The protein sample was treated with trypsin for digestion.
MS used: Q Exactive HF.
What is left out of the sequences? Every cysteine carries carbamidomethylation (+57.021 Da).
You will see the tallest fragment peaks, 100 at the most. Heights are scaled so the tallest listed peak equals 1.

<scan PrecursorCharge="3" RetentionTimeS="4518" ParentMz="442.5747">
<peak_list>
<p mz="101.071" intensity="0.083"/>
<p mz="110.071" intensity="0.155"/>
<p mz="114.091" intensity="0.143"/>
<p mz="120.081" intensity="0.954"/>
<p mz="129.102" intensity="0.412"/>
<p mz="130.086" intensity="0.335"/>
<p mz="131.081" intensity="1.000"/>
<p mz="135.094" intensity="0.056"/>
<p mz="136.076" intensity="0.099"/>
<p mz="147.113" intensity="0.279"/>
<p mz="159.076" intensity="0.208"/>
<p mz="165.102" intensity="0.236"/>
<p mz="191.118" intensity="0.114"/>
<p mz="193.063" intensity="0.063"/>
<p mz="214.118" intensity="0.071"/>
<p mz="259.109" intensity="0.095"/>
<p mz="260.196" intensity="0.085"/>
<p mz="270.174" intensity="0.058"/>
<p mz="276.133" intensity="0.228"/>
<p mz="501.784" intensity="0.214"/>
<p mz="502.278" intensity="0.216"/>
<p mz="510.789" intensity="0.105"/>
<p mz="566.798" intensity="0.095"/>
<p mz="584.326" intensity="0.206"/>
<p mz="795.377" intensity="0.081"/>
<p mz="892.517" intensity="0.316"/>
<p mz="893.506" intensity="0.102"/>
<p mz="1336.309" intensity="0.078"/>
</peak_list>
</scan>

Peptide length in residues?
A total of 11 residues.

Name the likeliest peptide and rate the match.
{"SAFQFDKEIIK": "99%"}

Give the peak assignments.
ion	m/z
imm(Q)	101.071
imm(F)	120.081
y1-H2O	129.102
y1-NH3	130.086
a2	131.081
y1	147.113
b2	159.076
y2	260.196
internal-FQ	276.133
y8-H2O^2+	501.784
y8-NH3^2+	502.278
y8^2+	510.789
y9^2+	584.326
y7	892.517

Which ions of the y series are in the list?
y1, y2, y7, y8 and y9.

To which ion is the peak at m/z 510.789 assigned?
The ion y8^2+ gives the peak at m/z 510.789; it corresponds to the last 8 residues (QFDKEIIK), charge 2+.

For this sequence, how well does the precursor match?
The calculated m/z is 442.5748, so the error is -0.3 ppm.

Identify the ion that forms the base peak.
At m/z 131.081 the ion is a2, which denotes the first 2 residues (SA), charge 1+, minus CO.